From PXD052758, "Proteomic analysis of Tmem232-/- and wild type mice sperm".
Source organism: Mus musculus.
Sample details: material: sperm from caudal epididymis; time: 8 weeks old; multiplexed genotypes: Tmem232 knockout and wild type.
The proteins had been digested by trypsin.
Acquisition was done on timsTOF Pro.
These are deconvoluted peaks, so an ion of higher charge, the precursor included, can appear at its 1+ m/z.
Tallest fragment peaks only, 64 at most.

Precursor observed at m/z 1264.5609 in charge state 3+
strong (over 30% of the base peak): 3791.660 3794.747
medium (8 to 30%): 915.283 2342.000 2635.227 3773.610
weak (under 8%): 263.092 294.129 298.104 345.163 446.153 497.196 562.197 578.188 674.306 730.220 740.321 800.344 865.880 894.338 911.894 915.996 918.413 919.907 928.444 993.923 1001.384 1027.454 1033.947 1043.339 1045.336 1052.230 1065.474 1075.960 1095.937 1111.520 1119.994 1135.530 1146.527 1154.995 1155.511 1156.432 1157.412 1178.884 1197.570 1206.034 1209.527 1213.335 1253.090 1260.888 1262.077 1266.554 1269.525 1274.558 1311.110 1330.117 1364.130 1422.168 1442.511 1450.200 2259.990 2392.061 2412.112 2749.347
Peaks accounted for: {"3791.660": "prec", "915.283": "y(8)", "2342.000": "y(21)", "1253.090": "b(22)-18(2+)", "1156.432": "y(10)", "2749.347": "b(24)", "1043.339": "y(9)", "2392.061": "b(21)-18", "1269.525": "y(11)", "1262.077": "b(22)(2+)", "578.188": "y(5)", "1154.995": "b(20)(2+)", "918.413": "b(15)(2+)", "263.092": "y(2)"}
Candidate: AAC(cam)EQLHQQQQQQQEETTAATLLLQGEEEGEED with a sodium ion in place of a proton (+21.982 Da); the site is not settled
Posterior probability: 40%
Precursor neutral mass: 3790.661 Da